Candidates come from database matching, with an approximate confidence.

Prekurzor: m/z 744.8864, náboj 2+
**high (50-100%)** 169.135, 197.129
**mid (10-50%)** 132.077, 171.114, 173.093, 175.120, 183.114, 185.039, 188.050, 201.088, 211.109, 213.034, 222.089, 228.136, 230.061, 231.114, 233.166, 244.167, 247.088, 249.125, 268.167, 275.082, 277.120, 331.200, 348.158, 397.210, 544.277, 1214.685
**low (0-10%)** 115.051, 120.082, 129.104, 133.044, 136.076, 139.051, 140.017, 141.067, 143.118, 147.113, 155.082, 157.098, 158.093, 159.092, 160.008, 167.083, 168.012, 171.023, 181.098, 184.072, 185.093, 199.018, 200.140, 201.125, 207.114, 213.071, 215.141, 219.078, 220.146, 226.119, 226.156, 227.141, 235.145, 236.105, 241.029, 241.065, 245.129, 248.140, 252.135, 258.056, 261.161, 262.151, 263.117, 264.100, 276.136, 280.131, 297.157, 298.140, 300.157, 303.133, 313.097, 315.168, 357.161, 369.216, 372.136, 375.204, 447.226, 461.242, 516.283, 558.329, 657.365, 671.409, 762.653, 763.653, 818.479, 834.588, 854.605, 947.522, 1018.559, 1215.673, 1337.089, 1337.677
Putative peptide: NC(+57.02)PVAEFINLSPK
Confidence: confident
Modifications: carbamidomethylation on C2; Formula: C66H105N17O20S; Monoisotopic mass: 1487.7443 Da; Mass error: +9.4 ppm; Share of listed intensity explained: 19%; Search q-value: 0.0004; Source protein: L-rhamnonate dehydratase (MGAL_10B034202, A0A8B6FRM9); Position in protein: 348-360; Protein's organism: Mytilus galloprovincialis
What each peak is:
imm F: 120.082
y1-H2O: 129.104
imm C(cam): 133.044
y1: 147.113
y2-H2O: 226.156
y2-NH3: 227.141
y2: 244.167
a2: 247.088
b2-NH3: 258.056
b2: 275.082
y3: 331.200
b3: 372.136
y5: 558.329
y6: 671.409
y7: 818.479
y8: 947.522
y9: 1018.559
y11: 1214.685

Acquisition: The sample material stems from Mytilus galloprovincialis. Recorded for this sample: material: digestive gland. Peptides were produced with trypsin as the protease. Measured on LTQ Orbitrap Velos.